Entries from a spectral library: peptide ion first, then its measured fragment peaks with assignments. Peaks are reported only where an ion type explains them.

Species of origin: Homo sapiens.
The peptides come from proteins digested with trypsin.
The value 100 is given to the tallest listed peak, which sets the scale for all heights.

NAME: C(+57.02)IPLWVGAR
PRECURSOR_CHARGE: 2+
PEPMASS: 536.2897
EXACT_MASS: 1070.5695
Mass,Rel. Int.,ion
246.126,15,a2
385.221,2,y4-NH3
399.739,3,y7²⁺
414.214,2,internal WVGA
527.282,2,precursor-H2O²⁺
588.328,20,y5
701.410,9,y6
781.434,6,y7-NH3
798.461,100,y7
911.564,1,y8
Probability correct: 98%